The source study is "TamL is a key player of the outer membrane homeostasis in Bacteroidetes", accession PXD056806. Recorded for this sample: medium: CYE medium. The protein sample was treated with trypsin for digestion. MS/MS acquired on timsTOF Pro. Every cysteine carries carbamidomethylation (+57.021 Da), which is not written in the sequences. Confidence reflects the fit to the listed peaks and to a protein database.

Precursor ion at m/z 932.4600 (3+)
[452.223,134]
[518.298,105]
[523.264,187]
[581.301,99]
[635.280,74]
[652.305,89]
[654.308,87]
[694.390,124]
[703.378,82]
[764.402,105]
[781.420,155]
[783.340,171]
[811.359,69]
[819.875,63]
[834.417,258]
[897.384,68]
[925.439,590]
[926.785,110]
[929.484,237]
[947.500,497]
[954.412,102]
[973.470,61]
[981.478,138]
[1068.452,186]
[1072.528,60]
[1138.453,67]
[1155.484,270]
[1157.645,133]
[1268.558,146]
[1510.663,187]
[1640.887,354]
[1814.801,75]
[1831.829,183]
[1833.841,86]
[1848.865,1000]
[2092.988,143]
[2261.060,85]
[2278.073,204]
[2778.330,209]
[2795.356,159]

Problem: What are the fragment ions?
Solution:
* 452.223 = y3 +NYR
* 523.264 = y4 +A
* 652.305 = y5 +E
* 783.340 = y6 +M
* 897.384 = y7 +N
* 954.412 = y8 +G
* 1068.452 = y9 +N
* 1155.484 = y10 +S
* 1268.558 = y11 +L
* 1510.663 = y13 +QN
* 819.875 = y14(2+) +Q
* 1848.865 = y16 +PI
* 981.478 = y17(2+) +L
* 2092.988 = y18 +M
* 2278.073 = y20 +NA
* 518.298 = b5
* 703.378 = b7 +NA
* 834.417 = b8 +M
* 947.500 = b9 +L
* 1157.645 = b11 +PI
* 1640.887 = b15
* 635.280 = y5-17
* 1138.453 = y10-17
* 811.359 = y14-17(2+)
* 1831.829 = y16-17
* 2261.060 = y20-17
* 929.484 = b9-18
* 926.785 = prec-17(3+)
* 2795.356 = prec
* 581.301 = internal PIQQN
* 694.390 = internal PIQQNL

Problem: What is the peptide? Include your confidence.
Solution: FSIGINAMLPIQQNLSNGNMEANYR (confident, 99%)

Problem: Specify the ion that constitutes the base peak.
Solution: The ion observed at m/z 1848.865 is y16. It represents the last 16 residues (PIQQNLSNGNMEANYR), charge 1+.